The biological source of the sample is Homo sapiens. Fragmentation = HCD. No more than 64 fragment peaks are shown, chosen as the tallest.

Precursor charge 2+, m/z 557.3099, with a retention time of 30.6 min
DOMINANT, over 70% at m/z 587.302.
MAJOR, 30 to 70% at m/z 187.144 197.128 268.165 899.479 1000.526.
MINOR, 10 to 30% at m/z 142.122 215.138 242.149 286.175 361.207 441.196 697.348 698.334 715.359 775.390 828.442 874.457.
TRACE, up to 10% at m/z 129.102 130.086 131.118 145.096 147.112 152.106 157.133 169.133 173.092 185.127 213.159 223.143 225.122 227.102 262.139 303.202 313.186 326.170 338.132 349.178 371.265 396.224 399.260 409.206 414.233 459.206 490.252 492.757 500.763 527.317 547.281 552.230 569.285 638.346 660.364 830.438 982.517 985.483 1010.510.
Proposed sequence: ITALQPEVDK
Confidence: very strong, 99%
Modified residues: none; Formula: C49H84N12O17; Precursor mass error: -2.2 ppm; Cleavages seen: 9 of 9; Taxon: Homo sapiens; Measured neutral mass: 1112.605 Da; Residues whose order the peaks leave open: none
Peak labels:
147.112 → y1
262.139 → y2
361.207 → y3
490.252 → y4
587.302 → y5
715.359 → y6
828.442 → y7
899.479 → y8
1000.526 → y9
500.763 → y9++
215.138 → b2
286.175 → b3
399.260 → b4
527.317 → b5
129.102 → y1-H2O
130.086 → y1-NH3
697.348 → y6-H2O
698.334 → y6-NH3
349.178 → y6-H2O++
982.517 → y9-H2O
197.128 → b2-H2O
268.165 → b3-H2O
187.144 → a2
371.265 → a4
145.096 → TA-CO internal
157.133 → AL-CO internal
173.092 → TA internal
185.127 → AL internal
227.102 → PE internal
242.149 → LQ internal
313.186 → ALQ internal
326.170 → PEV internal
414.233 → TALQ internal
441.196 → PEVD internal